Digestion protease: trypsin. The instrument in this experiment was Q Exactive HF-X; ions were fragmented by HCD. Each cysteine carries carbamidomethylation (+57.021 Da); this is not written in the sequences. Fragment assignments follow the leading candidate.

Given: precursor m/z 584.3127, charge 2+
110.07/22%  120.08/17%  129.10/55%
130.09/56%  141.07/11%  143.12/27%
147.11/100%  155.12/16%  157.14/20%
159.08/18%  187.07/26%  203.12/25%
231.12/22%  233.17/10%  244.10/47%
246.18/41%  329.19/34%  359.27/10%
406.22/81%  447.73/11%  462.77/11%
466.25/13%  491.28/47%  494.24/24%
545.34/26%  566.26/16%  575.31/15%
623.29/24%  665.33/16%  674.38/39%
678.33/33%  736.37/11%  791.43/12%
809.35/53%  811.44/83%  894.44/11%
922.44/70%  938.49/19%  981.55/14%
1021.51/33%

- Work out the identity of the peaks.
  y1 (147.11) | y7 (811.44) | y7(2+) (406.22) | b9 (922.44) | y1-NH3 (130.09) | y1-H2O (129.10) | b8 (809.35) | y9(2+) (491.28) | b3 (244.10) | y2 (246.18) | y6 (674.38) | b10 (1021.51) | b2 (187.07) | y5 (545.34) | b5 (494.24) | b6 (623.29) | imm(H) (110.07) | a2 (159.08) | parent-H2O(2+) (575.31) | y9 (981.55) | a5 (466.25) | a9 (894.44) | y8(2+) (462.77) | y3 (359.27)

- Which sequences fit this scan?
  - GEGIHEGEIVK | firm

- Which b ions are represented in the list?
  b2, b3, b5, b6, b8, b9 and b10.

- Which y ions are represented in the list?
  y1, y2, y3, y5, y6, y7, y8 and y9.